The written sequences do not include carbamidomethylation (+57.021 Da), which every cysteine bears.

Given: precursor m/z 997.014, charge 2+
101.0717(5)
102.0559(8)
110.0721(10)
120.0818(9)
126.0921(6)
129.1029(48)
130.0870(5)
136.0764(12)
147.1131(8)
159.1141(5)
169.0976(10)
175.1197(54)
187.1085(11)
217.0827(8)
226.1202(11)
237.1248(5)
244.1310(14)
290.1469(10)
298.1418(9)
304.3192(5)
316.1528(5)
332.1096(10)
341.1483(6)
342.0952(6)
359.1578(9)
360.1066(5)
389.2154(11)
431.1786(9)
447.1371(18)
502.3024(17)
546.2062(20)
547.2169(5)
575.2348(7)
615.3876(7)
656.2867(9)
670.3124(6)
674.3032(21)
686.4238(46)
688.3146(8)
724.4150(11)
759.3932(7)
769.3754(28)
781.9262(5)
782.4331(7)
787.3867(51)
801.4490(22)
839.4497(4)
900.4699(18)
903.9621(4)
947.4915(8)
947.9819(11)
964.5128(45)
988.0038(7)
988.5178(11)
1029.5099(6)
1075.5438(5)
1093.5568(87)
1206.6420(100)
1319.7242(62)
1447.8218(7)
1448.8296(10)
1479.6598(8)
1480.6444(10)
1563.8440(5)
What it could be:
* VSEDDKLIEYDALLVDR (confidence 0.99)
Elemental formula: C87H141N21O32; Calculated mass: 1992.0052 Da; Matched intensity: 82%; Bond coverage: 15 of 16; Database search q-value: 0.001; Observed mass: 1992.013 Da; Stretches of unproven order: V1-S2
Matched peaks:
101.0717(5) (?)
102.0559(8) (imm(E))
110.0721(10) (?)
120.0818(9) (?)
126.0921(6) (?)
129.1029(48) (?)
130.0870(5) (?)
136.0764(12) (imm(Y))
147.1131(8) (?)
159.1141(5) (a(2))
169.0976(10) (b(2)-H2O)
175.1197(54) (y(1))
187.1085(11) (b(2))
217.0827(8) (int(SE))
226.1202(11) (?)
237.1248(5) (?)
244.1310(14) (int(DK))
290.1469(10) (y(2))
298.1418(9) (b(3)-H2O)
304.3192(5) (?)
316.1528(5) (b(3))
332.1096(10) (int(SED))
341.1483(6) (?)
342.0952(6) (int(EDD-H2O))
359.1578(9) (int(DDK))
360.1066(5) (int(EDD))
389.2154(11) (y(3))
431.1786(9) (b(4))
447.1371(18) (int(SEDD))
502.3024(17) (y(4))
546.2062(20) (b(5))
547.2169(5) (b(5) isotope)
575.2348(7) (?)
615.3876(7) (y(5))
656.2867(9) (b(6)-H2O)
670.3124(6) (?)
674.3032(21) (b(6))
686.4238(46) (y(6))
688.3146(8) (?)
724.4150(11) (y(12)²⁺)
759.3932(7) (a(7))
769.3754(28) (b(7)-H2O)
781.9262(5) (y(13)²⁺)
782.4331(7) (y(13)²⁺ isotope)
787.3867(51) (b(7))
801.4490(22) (y(7))
839.4497(4) (y(14)²⁺)
900.4699(18) (b(8))
903.9621(4) (y(15)²⁺)
947.4915(8) (?)
947.9819(11) (?)
964.5128(45) (y(8))
988.0038(7) (prec-H2O²⁺)
988.5178(11) (prec-H2O²⁺ isotope)
1029.5099(6) (b(9))
1075.5438(5) (y(9)-H2O)
1093.5568(87) (y(9))
1206.6420(100) (y(10))
1319.7242(62) (y(11))
1447.8218(7) (y(12))
1448.8296(10) (y(12) isotope)
1479.6598(8) (?)
1480.6444(10) (?)
1563.8440(5) (?)

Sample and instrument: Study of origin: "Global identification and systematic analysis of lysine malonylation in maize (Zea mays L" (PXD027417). The specimen is from Zea mays. Sample conditions: strain: Qingnong-11; material: young leaves; time: four-leaf stage; setting: greenhouse, 25 °C; extract: anti-malonyllysine antibody enrichment of tryptic peptides. The proteins underwent trypsin digestion. MS/MS on Q Exactive Plus, fragmentation by HCD.